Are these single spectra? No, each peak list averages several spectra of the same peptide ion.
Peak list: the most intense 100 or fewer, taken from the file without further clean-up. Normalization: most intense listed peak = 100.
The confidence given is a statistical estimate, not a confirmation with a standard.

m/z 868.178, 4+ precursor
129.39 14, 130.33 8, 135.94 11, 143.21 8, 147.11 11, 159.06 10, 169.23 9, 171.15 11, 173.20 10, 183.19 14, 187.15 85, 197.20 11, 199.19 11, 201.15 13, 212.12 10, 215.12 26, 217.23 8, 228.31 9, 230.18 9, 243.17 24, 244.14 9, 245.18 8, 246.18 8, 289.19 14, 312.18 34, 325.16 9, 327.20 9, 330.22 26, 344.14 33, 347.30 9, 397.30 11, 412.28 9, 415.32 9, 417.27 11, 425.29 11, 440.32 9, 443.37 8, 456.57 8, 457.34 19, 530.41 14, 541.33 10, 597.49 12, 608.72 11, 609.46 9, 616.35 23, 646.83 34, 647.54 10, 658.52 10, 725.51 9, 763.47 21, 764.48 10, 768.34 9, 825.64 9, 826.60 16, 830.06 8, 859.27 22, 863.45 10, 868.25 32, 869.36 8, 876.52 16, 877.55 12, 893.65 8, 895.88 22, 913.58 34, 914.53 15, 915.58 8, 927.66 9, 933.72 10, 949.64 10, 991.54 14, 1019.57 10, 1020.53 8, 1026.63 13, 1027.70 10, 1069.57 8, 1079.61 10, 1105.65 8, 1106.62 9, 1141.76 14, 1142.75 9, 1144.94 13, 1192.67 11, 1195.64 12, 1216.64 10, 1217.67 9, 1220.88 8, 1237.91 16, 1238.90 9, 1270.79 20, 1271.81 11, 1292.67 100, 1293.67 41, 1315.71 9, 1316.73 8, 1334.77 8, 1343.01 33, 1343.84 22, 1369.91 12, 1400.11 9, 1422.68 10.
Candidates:
  TINNDLNPIWN[Deamidated]EHYEFVVEDISTQHLTVK (confidence 65%)
  TINNDLN[Deamidated]PIWNEHYEFVVEDISTQHLTVK (confidence 15%)
  TIN[Deamidated]NDLNPIWNEHYEFVVEDISTQHLTVK (confidence 10%)
The site of the modification is ambiguous.
Ions assigned (top candidate): 187.15 (a2) | 312.18 (b3-NH3) | 913.58 (y8) | 1343.01 (y22^2+) | 215.12 (b2) | 1270.79 (y11) | 826.60 (y7) | 914.53 (y8 isotope) | 1141.76 (y10) | 1026.63 (y9) | 1369.91 (y12) | 597.49 (y5) | 425.29 (b4-H2O) | 1271.81 (y11 isotope) | 147.11 (y1) | 197.20 (b2-H2O) | 159.06 (Imm-W) | 863.45 (b14^2+) | 1027.70 (y9 isotope) | 541.33 (b5-NH3) | 1142.75 (y10 isotope) | 725.51 (y6) | 347.30 (y3) | 246.18 (y2)

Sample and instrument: Species sampled: Zea mays. Fragmentation mode: HCD. Fragments were measured at unit resolution, so match them within 0.5 m/z.